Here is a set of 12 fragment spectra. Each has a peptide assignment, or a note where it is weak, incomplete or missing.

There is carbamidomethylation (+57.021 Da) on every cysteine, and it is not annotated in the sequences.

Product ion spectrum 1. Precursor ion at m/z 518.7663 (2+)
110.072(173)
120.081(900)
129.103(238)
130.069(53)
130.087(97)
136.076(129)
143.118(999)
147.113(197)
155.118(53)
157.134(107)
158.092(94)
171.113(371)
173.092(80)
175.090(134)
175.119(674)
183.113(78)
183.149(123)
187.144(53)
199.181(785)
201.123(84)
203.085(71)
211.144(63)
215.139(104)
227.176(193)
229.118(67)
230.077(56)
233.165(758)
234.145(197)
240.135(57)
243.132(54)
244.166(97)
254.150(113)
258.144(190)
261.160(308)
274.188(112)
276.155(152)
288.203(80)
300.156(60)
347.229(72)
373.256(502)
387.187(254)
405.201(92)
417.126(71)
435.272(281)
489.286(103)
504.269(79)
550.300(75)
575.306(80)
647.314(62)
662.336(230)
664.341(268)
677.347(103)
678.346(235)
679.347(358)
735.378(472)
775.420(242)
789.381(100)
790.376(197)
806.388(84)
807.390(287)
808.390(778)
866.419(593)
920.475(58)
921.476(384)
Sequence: AVMANDFLR
Conf.: 99%
Mods: none; Explained intensity: 34%; Order not fixed by the main ion series: A1-V2
Peak labels:
| m/z | ion |
|---|---|
| 175.12 | y1 |
| 288.20 | y2 |
| 435.27 | y3 |
| 550.30 | y4 |
| 664.34 | y5 |
| 735.38 | y6 |
| 866.42 | y7 |
| 171.11 | b2 |
| 158.09 | y1-NH3 |
| 647.31 | y5-NH3 |
| 143.12 | a2 |
| 120.08 | imm(F) |

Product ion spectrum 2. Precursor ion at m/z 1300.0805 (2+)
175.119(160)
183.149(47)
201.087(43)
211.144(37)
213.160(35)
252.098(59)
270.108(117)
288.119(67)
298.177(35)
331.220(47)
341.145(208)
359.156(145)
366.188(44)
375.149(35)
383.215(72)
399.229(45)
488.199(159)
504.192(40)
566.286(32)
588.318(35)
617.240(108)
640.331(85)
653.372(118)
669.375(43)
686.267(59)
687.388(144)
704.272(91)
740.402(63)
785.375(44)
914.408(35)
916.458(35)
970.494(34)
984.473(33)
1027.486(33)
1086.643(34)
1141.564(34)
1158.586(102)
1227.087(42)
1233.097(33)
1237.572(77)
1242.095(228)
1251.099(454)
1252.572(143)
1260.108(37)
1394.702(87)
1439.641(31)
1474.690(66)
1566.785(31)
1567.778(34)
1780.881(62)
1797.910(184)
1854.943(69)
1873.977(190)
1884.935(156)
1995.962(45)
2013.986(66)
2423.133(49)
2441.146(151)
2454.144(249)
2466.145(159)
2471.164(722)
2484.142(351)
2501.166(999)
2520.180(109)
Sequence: unknown

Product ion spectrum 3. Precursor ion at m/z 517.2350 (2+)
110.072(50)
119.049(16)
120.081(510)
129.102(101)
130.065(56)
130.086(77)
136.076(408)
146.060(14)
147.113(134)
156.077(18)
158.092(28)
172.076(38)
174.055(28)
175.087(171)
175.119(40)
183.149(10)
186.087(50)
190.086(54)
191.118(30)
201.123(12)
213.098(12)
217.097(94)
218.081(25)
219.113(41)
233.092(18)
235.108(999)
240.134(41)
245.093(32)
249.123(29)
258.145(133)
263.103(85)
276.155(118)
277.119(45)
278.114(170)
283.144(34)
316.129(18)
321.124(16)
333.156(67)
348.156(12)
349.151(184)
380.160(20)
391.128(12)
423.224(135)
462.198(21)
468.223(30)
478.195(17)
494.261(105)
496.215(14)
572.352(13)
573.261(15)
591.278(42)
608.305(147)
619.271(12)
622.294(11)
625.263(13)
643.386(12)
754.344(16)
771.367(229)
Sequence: DFYNAFEK
Conf.: 98%
Mods: none; Explained intensity: 81%; Order not fixed by the main ion series: D1-F2
Peak labels:
| m/z | ion |
|---|---|
| 147.11 | y1 |
| 276.16 | y2 |
| 423.22 | y3 |
| 494.26 | y4 |
| 608.31 | y5 |
| 771.37 | y6 |
| 263.10 | b2 |
| 129.10 | y1-H2O |
| 130.09 | y1-NH3 |
| 258.15 | y2-H2O |
| 591.28 | y5-NH3 |
| 754.34 | y6-NH3 |
| 245.09 | b2-H2O |
| 235.11 | a2 |
| 158.09 | int NA-CO |
| 186.09 | int NA |
| 191.12 | int AF-CO |
| 219.11 | int AF |
| 249.12 | int FE-CO |
| 277.12 | int FE |
| 278.11 | int YN |
| 333.16 | int NAF |
| 348.16 | int AFE |
| 349.15 | int YNA |
| 462.20 | int NAFE |
| 496.22 | int FYNA |
| 120.08 | imm(F) |
| 136.08 | imm(Y) |

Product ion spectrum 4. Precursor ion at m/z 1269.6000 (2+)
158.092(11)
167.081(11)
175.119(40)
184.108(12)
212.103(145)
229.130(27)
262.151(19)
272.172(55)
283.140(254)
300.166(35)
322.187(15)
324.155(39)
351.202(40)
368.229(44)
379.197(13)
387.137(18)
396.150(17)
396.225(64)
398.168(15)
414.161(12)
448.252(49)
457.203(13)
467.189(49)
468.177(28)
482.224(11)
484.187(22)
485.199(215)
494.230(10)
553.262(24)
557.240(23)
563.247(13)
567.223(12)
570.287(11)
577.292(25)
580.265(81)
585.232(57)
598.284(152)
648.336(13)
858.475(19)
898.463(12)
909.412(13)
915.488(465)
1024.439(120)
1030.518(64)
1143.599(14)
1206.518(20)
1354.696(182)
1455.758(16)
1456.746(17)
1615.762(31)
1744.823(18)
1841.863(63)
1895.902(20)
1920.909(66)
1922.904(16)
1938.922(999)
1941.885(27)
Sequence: unknown

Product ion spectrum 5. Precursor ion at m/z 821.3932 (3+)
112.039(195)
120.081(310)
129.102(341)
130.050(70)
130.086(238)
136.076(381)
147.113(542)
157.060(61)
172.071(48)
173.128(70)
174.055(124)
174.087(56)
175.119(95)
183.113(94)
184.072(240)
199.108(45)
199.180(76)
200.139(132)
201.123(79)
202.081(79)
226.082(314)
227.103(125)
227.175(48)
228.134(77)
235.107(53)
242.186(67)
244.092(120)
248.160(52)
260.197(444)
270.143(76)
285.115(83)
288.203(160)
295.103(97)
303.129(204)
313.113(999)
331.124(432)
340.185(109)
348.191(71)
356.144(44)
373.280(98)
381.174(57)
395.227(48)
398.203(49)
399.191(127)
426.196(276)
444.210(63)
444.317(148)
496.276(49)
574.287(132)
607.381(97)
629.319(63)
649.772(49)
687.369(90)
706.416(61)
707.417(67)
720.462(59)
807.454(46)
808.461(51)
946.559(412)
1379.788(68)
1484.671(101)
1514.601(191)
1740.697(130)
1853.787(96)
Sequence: no confident match

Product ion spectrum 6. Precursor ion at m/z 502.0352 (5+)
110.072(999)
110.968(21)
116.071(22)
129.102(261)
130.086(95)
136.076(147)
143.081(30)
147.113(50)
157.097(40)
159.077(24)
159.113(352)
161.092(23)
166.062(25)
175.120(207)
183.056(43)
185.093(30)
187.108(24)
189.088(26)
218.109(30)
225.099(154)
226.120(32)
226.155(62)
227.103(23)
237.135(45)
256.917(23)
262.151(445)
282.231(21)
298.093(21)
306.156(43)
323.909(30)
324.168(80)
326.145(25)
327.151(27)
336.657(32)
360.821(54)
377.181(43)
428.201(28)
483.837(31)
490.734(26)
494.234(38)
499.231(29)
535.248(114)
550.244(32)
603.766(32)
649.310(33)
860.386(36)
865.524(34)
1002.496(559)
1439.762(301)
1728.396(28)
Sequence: SVHSTHSVHSTYSVHSTHSADSR
Conf.: 90%
Mods: none; Explained intensity: 59%; Order not fixed by the main ion series: S1-V2, S4-H6, S7-V14, S16-T17, S19-A20
Peak labels:
| m/z | ion |
|---|---|
| 175.12 | y1 |
| 262.15 | y2 |
| 377.18 | y3 |
| 535.25 | y5 |
| 336.66 | y6^2 |
| 860.39 | y8 |
| 499.23 | y9^2 |
| 187.11 | b2 |
| 324.17 | b3 |
| 649.31 | b6 |
| 306.16 | b3-H2O |
| 494.23 | b5-H2O |
| 159.11 | a2 |
| 159.08 | int SA |
| 161.09 | int ST-CO |
| 189.09 | int ST |
| 225.10 | int HS |
| 237.14 | int VH |
| 326.15 | int HST |
| 110.07 | imm(H) |
| 136.08 | imm(Y) |

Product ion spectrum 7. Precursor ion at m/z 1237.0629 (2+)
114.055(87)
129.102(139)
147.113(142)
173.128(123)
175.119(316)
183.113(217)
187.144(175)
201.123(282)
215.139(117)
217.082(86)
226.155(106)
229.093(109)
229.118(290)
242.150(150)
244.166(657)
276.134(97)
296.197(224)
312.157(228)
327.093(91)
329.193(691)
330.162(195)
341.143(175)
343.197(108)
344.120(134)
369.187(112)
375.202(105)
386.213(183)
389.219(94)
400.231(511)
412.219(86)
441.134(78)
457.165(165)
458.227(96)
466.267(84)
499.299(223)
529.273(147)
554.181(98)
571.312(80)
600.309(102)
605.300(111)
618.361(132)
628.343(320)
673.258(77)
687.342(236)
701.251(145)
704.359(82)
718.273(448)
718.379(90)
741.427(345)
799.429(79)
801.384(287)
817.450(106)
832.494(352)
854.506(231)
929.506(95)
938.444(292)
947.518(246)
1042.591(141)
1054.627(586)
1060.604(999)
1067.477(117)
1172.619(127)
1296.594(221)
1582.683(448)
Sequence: unassigned

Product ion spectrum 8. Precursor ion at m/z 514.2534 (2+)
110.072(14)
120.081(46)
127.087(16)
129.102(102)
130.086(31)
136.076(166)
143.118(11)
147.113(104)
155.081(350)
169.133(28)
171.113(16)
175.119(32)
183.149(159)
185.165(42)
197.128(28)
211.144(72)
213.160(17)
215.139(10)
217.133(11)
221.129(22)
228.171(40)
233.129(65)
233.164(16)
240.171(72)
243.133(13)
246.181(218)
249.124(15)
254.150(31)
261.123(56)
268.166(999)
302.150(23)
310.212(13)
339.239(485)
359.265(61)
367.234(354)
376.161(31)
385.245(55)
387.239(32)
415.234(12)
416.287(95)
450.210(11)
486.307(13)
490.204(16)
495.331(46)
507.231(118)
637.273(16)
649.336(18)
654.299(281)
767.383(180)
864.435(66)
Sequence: unassigned

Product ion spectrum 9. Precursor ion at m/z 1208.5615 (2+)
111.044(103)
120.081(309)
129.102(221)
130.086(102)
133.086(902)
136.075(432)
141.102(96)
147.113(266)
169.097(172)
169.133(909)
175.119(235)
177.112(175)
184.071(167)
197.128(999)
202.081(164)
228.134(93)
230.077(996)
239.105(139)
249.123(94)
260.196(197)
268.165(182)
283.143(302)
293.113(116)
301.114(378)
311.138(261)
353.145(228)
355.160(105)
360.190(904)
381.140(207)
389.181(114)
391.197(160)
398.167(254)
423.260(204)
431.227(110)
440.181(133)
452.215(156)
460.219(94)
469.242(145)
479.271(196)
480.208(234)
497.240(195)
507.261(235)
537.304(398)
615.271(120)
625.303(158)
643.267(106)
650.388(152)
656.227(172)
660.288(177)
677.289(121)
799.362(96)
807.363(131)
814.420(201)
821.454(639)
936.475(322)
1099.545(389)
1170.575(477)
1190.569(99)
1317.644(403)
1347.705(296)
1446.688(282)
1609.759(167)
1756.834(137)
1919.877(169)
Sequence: none found

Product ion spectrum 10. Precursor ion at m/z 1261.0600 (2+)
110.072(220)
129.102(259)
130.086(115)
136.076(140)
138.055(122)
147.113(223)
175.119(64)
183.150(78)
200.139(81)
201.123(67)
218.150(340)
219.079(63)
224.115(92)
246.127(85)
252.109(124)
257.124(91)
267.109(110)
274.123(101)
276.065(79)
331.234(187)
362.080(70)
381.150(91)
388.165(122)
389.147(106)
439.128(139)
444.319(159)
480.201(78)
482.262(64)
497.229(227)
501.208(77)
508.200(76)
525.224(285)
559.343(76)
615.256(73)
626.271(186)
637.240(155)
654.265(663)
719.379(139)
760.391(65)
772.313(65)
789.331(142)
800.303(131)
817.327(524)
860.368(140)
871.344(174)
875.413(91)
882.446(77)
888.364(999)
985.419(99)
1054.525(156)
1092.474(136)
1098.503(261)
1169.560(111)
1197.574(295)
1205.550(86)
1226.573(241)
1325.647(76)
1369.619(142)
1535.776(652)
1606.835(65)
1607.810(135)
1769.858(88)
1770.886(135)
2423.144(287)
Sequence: not identified

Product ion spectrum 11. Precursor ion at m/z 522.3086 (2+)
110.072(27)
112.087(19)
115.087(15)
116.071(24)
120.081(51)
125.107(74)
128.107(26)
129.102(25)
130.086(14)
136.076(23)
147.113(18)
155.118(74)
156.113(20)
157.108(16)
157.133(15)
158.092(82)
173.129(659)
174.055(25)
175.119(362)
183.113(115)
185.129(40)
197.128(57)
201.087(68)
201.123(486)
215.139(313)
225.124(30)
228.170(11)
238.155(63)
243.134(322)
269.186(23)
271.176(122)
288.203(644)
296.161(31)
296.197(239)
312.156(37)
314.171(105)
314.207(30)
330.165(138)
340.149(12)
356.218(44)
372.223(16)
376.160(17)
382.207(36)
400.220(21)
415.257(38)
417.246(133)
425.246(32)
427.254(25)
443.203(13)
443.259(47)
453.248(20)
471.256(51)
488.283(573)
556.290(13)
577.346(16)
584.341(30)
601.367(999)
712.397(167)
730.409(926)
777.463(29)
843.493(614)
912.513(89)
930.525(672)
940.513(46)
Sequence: LSLEIAELR
Conf.: 99%
Mods: none; Explained intensity: 90%; Order not fixed by the main ion series: none
Peak labels:
| m/z | ion |
|---|---|
| 175.12 | y1 |
| 288.20 | y2 |
| 417.25 | y3 |
| 488.28 | y4 |
| 601.37 | y5 |
| 730.41 | y6 |
| 843.49 | y7 |
| 930.53 | y8 |
| 201.12 | b2 |
| 314.21 | b3 |
| 157.11 | y1-H2O |
| 158.09 | y1-NH3 |
| 271.18 | y2-NH3 |
| 400.22 | y3-NH3 |
| 471.26 | y4-NH3 |
| 584.34 | y5-NH3 |
| 712.40 | y6-H2O |
| 912.51 | y8-H2O |
| 183.11 | b2-H2O |
| 296.20 | b3-H2O |
| 173.13 | a2 |
| 157.13 | int IA-CO |
| 185.13 | int IA |
| 201.09 | int AE |
| 215.14 | int LE-CO |
| 225.12 | int LE-H2O |
| 243.13 | int LE |
| 296.16 | int EIA-H2O |
| 312.16 | int SLE-H2O |
| 314.17 | int EIA |
| 330.17 | int SLE |
| 356.22 | int LEI |
| 427.25 | int LEIA |
| 112.09 | imm(R-NH3) |

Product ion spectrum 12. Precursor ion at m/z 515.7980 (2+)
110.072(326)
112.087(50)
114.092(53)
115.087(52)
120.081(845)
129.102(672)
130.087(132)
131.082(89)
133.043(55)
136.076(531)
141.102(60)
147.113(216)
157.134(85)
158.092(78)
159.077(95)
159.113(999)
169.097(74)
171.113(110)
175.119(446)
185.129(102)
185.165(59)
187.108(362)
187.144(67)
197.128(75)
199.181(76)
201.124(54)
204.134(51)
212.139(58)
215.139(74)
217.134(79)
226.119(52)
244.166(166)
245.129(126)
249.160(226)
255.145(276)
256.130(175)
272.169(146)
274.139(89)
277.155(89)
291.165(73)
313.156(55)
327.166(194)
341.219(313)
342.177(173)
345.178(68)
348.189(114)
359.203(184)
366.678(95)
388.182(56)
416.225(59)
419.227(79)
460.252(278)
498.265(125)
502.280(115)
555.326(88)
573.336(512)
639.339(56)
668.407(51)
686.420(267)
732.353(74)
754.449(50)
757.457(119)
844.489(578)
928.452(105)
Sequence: SVSAILTPSR
Conf.: 99%
Mods: none; Explained intensity: 48%; Order not fixed by the main ion series: S1-V2, P8-S9
Peak labels:
| m/z | ion |
|---|---|
| 175.12 | y1 |
| 359.20 | y3 |
| 460.25 | y4 |
| 573.34 | y5 |
| 686.42 | y6 |
| 757.46 | y7 |
| 844.49 | y8 |
| 187.11 | b2 |
| 274.14 | b3 |
| 345.18 | b4 |
| 158.09 | y1-NH3 |
| 342.18 | y3-NH3 |
| 555.33 | y5-H2O |
| 668.41 | y6-H2O |
| 169.10 | b2-H2O |
| 256.13 | b3-H2O |
| 327.17 | b4-H2O |
| 159.11 | a2 |
| 131.08 | int SA-CO |
| 157.13 | int AI-CO |
| 159.08 | int SA |
| 185.13 | int AI |
| 187.14 | int LT-CO |
| 197.13 | int LT-H2O |
| 215.14 | int LT |
| 112.09 | imm(R-NH3) |

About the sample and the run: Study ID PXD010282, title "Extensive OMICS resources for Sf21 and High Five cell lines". The study's record names Spodoptera frugiperda and Trichoplusia ni. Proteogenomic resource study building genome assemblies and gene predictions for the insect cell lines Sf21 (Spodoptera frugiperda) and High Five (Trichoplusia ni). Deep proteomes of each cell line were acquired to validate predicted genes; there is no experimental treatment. The digest was prepared with trypsin. Fragment peaks have been charge-reduced to 1+ wherever their charge could be determined.